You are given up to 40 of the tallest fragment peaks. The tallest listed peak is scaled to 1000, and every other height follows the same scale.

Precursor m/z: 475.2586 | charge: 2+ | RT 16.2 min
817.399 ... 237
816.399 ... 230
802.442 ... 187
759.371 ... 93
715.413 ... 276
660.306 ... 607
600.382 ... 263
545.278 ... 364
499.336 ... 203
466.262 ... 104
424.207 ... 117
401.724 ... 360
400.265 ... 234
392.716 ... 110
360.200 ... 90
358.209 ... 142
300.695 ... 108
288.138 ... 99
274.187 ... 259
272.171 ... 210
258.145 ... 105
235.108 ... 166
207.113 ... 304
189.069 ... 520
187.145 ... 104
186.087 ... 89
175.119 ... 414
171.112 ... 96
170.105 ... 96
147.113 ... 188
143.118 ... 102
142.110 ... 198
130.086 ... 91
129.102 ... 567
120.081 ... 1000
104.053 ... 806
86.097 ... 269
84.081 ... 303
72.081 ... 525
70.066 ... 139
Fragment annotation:
* 175.12 = y1 +R
* 272.17 = y2 +P
* 400.27 = y3 +K
* 499.34 = y4 +V
* 600.38 = y5 +T
* 300.70 = y5^2+
* 715.41 = y6 +D
* 358.21 = y6^2+
* 802.44 = y7 +S
* 401.72 = y7^2+
* 235.11 = b2 +FS
* 392.72 = y7-18^2+
* 207.11 = a2
* 70.07 = immonium P
* 72.08 = immonium V
* 84.08 = immonium K-17
* 120.08 = immonium F
Sequence: FSDTVKPR, probability 99%
Formula: C42H68N12O13 | Calculated mass: 948.5029 Da | Backbone bonds with an ion: 7 of 7 | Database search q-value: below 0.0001 | From protein: Tyrosinase copper-binding domain-containing protein (100116823, A0A7M6UVN2) | Residues: 673-680 | Residues whose order the peaks leave open: none
Likely also present: MGVDANQGR (2+, m/z 474.22): b2 189.07, b3 288.14, y3 360.20, y5 545.28, y6 660.31, y7 759.37, y8 816.40

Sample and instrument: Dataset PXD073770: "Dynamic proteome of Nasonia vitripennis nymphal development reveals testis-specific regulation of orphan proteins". The sample was sourced from Nasonia vitripennis. Proteins were cut into peptides with trypsin. What were the spectra measured on? Q Exactive HF.